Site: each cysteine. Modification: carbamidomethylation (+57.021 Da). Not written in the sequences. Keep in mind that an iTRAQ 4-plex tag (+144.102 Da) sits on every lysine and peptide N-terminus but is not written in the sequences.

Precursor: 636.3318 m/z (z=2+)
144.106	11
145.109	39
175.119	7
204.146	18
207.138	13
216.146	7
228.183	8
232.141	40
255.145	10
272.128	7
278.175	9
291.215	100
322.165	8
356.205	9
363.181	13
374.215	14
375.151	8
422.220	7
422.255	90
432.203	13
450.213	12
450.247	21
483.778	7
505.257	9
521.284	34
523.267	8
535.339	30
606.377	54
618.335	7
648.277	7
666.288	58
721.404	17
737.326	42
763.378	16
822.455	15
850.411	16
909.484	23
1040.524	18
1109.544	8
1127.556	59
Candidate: SMSTDALMK 99%
Modified residues: only the fixed ones | Elemental formula: C47[13C]6H94N12[15N]2O17S2 | Calculated monoisotopic mass: 1270.6505 Da | Mass error: -1.1 ppm | Bond coverage: 8 of 8 | Protein match: Citrate synthase (Csl, Q80X68) | Organism: Mus musculus | Neutral mass: 1270.649 Da | Residues whose order the peaks leave open: none
Matched peaks:
291.215 y1
422.255 y2
666.288 b5
606.377 y4
737.326 b6
232.141 b1
145.109 intact tag
535.339 y3
909.484 y7
1040.524 y8
204.146 a1
721.404 y5
850.411 b7
822.455 y6
432.203 b3-H2O
363.181 b2
450.213 b3
375.151 internal-STDA
648.277 b5-H2O
422.220 a3

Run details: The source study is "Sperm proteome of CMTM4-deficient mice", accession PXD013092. Taxon: Mus musculus. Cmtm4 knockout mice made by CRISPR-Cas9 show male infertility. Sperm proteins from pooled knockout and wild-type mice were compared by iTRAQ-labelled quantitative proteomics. Conditions of this sample: material: sperm; itraq mix: Cmtm4 knockout and wild type. Enzymatic digestion was performed using trypsin. Tandem mass spectra were obtained on Q Exactive.